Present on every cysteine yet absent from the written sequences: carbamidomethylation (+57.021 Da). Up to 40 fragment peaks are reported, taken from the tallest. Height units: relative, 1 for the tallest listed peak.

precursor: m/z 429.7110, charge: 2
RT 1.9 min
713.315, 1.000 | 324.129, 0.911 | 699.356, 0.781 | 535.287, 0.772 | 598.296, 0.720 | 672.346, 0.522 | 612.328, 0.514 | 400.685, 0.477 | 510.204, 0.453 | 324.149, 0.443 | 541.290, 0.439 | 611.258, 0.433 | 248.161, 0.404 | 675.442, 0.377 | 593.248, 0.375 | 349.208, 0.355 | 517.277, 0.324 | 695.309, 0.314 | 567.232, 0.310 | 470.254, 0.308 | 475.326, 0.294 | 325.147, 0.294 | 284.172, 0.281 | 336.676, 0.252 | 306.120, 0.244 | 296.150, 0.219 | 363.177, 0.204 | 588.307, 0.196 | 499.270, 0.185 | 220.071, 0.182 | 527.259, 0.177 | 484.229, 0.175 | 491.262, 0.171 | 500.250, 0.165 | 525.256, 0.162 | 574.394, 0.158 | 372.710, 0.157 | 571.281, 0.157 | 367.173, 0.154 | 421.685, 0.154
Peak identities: 324.129 -> b3, 535.287 -> y4, 672.346 -> y5, 510.204 -> b4, 611.258 -> b5, 248.161 -> y2, 593.248 -> b5-H2O, 349.208 -> y3, 517.277 -> y4-H2O, 336.676 -> y5++, 306.120 -> b3-H2O
Call: GEHWTTK
Probability correct: 90%
PTMs: none
Chemical formula: C38H55N11O12
Precursor mass error: +5.0 ppm
Explained intensity: 35%
Backbone bonds with an ion: 4 of 6
Neutral mass: 857.407 Da

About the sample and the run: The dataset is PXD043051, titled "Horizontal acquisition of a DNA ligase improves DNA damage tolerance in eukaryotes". The biological material was derived from Adineta vaga. Recorded for this sample: material: whole animal soluble protein extract. Digest: trypsin. MS used: timsTOF Pro.